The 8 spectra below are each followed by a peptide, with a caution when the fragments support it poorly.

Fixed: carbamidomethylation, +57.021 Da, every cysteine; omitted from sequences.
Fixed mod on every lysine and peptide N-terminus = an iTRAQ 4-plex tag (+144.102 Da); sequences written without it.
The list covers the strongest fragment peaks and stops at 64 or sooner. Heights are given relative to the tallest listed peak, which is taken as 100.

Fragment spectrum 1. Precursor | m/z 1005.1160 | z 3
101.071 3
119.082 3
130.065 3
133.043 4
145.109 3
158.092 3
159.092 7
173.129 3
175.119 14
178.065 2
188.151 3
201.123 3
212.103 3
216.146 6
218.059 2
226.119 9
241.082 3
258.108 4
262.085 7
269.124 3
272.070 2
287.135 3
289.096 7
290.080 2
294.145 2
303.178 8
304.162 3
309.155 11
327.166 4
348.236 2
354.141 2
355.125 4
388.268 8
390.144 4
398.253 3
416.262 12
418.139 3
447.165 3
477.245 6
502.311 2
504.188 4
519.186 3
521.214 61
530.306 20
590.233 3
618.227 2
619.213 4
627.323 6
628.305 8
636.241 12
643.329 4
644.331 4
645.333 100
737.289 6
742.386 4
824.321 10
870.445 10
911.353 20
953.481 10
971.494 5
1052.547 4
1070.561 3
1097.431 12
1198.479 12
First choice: unknown

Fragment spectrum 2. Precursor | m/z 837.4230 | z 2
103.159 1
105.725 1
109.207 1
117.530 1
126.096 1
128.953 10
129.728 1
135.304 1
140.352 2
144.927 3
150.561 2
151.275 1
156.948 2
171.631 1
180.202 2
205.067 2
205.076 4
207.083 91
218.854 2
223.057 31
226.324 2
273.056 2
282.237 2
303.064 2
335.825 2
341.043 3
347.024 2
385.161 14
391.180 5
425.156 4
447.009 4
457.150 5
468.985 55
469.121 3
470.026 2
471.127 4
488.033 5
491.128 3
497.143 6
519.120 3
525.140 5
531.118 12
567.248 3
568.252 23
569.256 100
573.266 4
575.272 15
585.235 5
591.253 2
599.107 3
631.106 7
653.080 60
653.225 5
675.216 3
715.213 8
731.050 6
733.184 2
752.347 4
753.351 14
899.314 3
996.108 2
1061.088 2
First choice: no confident match

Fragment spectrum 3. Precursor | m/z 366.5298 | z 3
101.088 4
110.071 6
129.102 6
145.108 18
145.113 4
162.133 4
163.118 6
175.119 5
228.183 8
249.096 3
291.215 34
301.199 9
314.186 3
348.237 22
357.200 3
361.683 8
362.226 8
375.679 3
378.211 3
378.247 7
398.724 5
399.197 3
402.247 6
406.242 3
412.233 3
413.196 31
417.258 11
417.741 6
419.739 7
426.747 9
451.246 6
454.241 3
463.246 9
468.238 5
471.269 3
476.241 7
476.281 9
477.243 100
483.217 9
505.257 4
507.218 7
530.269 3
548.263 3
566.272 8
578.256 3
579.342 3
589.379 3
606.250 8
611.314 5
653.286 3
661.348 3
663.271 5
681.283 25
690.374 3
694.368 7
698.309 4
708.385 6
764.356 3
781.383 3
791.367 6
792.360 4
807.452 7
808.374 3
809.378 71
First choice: unknown

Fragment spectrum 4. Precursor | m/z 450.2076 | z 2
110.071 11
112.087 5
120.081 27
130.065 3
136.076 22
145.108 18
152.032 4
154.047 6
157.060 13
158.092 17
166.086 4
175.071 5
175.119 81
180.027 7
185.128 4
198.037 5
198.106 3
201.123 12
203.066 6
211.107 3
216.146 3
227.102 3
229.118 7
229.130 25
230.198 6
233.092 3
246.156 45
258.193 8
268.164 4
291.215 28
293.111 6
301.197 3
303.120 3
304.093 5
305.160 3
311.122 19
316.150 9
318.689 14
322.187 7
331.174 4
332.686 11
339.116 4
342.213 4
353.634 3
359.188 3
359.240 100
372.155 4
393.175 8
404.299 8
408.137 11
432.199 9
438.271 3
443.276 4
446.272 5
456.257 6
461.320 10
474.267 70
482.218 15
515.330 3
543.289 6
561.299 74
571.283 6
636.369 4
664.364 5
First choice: unidentified

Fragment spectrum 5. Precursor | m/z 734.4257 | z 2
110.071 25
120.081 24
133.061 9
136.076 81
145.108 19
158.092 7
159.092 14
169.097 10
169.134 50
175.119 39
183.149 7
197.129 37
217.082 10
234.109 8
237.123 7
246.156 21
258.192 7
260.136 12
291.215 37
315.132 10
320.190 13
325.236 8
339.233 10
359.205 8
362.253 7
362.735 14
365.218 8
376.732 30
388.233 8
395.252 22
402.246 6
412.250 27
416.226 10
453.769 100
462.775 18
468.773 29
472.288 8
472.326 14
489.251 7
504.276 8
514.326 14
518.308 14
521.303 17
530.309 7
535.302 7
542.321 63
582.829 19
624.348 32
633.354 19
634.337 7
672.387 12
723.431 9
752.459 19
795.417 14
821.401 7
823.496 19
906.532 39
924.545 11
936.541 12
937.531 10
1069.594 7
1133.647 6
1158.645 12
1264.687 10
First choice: no confident match

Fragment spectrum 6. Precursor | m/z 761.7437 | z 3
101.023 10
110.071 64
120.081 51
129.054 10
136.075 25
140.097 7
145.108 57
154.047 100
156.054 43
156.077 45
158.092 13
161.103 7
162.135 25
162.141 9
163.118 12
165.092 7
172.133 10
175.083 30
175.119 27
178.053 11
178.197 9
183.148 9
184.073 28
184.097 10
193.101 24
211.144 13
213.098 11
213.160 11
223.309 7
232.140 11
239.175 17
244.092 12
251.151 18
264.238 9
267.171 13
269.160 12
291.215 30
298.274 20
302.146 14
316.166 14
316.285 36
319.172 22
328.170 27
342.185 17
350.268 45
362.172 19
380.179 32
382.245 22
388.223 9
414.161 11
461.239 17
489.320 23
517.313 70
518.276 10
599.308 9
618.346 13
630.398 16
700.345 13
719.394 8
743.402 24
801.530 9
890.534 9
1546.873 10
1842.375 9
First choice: not identified

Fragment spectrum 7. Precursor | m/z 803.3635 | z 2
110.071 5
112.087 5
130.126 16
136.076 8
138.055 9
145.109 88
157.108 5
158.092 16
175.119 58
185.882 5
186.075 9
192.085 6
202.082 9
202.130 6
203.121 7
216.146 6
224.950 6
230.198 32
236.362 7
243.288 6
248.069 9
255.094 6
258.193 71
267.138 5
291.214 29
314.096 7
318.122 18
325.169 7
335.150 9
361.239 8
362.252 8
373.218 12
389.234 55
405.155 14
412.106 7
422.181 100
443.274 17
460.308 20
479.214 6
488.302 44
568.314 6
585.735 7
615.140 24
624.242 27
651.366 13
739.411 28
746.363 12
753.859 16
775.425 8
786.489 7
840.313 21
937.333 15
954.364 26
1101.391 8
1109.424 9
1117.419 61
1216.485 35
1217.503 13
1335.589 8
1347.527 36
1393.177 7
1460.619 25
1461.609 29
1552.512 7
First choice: unknown

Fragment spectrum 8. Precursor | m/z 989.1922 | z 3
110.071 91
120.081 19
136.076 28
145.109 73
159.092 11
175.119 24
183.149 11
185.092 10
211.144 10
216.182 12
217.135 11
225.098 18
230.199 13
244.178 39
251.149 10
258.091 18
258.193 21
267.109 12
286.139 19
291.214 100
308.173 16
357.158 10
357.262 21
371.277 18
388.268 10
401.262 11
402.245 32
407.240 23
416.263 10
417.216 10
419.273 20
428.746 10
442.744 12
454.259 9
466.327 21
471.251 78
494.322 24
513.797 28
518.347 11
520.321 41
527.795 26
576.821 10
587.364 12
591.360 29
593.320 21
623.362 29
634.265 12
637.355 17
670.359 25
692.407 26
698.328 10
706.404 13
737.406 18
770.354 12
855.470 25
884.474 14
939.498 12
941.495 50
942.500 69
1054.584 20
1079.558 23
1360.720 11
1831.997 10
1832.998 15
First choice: not identified

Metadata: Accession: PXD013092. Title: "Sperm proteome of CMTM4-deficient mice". The sample under study is from Mus musculus. The sample: material: sperm; itraq mix: Cmtm4 knockout and wild type. Protease for the digest: trypsin. Instrument used: Q Exactive.